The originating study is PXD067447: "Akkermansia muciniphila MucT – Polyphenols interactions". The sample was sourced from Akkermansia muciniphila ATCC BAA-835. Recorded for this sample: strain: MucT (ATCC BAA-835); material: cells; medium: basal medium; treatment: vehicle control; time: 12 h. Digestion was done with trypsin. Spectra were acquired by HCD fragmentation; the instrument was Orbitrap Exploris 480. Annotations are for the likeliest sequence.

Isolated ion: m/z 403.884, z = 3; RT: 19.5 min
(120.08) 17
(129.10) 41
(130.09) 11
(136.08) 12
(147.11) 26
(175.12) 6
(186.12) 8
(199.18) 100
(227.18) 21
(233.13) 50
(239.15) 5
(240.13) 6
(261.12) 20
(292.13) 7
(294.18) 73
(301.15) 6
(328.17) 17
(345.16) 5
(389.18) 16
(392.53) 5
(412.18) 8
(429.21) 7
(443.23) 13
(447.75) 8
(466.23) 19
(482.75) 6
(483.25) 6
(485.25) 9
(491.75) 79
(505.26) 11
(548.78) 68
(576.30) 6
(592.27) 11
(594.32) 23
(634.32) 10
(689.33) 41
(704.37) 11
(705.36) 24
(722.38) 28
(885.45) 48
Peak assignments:
imm. F 120.08
imm. Y 136.08
y1 175.12
y7++ 447.75
y3 485.25
y8++ 505.26
y9++ 548.78
First choice: LSDRGPVFYR
Probability correct: 90%
Calculated mass: 1208.6302 Da
Share of listed intensity explained: 15%
Cleavages seen: 5 of 9
Protein: Exopolysaccharide biosynthesis polyprenyl glycosylphosphotransferase (Amuc_0968, B2UQR5)
Taxon: Akkermansia muciniphila
Apparently also in the isolation window: LLPYQKGDFK, 3+, precursor 403.56. Ions: y1 147.11, b2 227.18, y2 294.18, y4 466.23, y5 594.32, y6 722.38, y7 885.45